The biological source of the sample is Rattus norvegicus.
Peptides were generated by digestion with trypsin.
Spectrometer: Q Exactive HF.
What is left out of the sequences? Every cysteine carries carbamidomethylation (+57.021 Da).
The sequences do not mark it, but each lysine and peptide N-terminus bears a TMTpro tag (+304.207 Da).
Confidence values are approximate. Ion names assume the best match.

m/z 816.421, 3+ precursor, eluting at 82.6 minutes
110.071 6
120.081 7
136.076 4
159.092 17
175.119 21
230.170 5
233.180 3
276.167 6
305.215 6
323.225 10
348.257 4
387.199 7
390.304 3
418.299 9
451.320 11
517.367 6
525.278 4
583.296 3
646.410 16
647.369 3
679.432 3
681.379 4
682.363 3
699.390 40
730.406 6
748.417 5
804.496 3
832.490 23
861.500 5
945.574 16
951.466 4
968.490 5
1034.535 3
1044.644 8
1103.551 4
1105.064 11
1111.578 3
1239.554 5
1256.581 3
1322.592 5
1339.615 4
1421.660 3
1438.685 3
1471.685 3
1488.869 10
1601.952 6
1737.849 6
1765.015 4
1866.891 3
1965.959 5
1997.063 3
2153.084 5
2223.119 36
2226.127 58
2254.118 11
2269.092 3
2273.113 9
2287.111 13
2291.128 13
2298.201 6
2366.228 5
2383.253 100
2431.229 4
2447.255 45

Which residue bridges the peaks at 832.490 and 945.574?
Subtraction gives 113.084, which matches the residue mass of leucine or isoleucine (L/I) (113.084).

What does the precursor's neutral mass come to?
M = (m/z − 1.00728) × 3 = 2446.241 Da.

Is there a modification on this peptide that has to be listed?
Yes, it has oxidation on M7.

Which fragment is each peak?
175.119 = y1, 387.199 = y3, 699.390 = y6, 968.490 = y9, 1256.581 = y11, 418.299 = b1, 517.367 = b2, 646.410 = b3, 832.490 = b4, 945.574 = b5, 1044.644 = b6, 583.296 = y5-NH3, 681.379 = y6-H2O, 682.363 = y6-NH3, 951.466 = y9-NH3, 1239.554 = y11-NH3, 1339.615 = y12-CH4SO, 1438.685 = y13-CH4SO, 1737.849 = y15-CH4SO, 1866.891 = y16-CH4SO, 1965.959 = y17-CH4SO, 1997.063 = b15-CH4SO, 390.304 = a1, 804.496 = a4, 2447.255 = parent, 525.278 = internal PDVGR, 159.092 = imm. W, 305.215 = cleaved tag

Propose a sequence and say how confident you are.
* LVEWIVM[Oxidation]QCGPDVGRPDR: very strong

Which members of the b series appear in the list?
b1, b2, b3, b4, b5 and b6.